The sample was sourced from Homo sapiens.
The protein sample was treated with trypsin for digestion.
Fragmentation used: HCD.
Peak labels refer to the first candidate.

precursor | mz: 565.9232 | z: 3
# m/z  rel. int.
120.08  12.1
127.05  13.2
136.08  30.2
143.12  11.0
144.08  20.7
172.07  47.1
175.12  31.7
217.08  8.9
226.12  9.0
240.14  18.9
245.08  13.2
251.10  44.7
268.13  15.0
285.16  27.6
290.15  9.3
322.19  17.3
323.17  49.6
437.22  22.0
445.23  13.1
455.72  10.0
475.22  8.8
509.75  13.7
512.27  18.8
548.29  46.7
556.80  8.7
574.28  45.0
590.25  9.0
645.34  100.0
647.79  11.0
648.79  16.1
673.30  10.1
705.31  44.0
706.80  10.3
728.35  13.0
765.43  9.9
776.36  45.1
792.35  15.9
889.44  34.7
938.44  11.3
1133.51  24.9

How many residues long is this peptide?
Length: 14 residues.

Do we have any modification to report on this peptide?
Yes, it carries deamidation on N6.

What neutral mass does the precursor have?
Using (m/z − 1.00728) × 3, the mass is 1694.748 Da.

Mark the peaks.
ion	m/z
immonium F	120.08
immonium Y	136.08
a2	144.08
b2	172.07
y1	175.12
internal-N(+0.98)E-CO	217.08
internal-N(+0.98)E	245.08
b3-NH3	268.13
b3	285.16
y2	290.15
y3	437.22
y7^2	445.23
y8^2	509.75
y4	574.28
y10^2	648.79
y5	705.31
y6	776.36
y7	889.44
y9	1133.51

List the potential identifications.
NGLDYN(+0.98)ELAMHFDR, very high

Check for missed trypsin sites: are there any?
Count: 0.

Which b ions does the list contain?
b2 and b3.